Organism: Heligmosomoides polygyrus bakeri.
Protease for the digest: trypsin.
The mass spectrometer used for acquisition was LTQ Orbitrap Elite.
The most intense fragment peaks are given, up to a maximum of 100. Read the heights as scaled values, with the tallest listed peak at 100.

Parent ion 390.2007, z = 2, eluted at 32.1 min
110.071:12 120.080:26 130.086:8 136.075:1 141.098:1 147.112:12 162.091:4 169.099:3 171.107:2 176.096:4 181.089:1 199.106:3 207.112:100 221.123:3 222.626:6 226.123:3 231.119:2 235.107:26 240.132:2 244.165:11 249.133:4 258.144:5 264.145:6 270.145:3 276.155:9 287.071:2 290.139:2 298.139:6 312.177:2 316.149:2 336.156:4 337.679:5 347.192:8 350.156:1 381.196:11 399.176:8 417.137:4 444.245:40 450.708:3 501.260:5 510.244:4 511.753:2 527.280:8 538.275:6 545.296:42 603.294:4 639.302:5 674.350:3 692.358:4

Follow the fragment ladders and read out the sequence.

The precursor has m/z 390.2007 and charge 2+, which gives a neutral mass of 778.387 Da.

The y ladder begins at 19.018 (water plus a proton) and is read from the C-terminus:
y1 147.112: +128.094 = K
y2 276.155: +129.043 = E
y3 347.192: +71.037 = A
y4 444.245: +97.053 = P
y5 545.296: +101.051 = T
y6 692.358: +147.062 = F
How far from the last y ion to MH+? 87.04 = S

The b series is read from the N-terminus and starts from a proton (1.007):
b2 235.107: +234.100 = a gap that may be A + Y, or F + S, or H + P (this step gives no order)
b3 336.156: +101.049 = T

Result: SFTPAEK, 778.386 Da (calculated).

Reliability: 99%
Explained peaks:
207.11,a2+
545.30,y5+
444.25,y4+
235.11,b2+
120.08,immonium F
147.11,y1+
381.20,parent-H2O++
276.16,y2+
527.28,y5-H2O+
347.19,y3+
130.09,y1-NH3+
264.15,y5-H2O++
298.14,internal PAE
222.63,y4++
337.68,y6-H2O++
258.14,y2-H2O+
336.16,b3+
692.36,y6+
169.10,internal PA
674.35,y6-H2O+
270.15,internal TPA
199.11,internal TP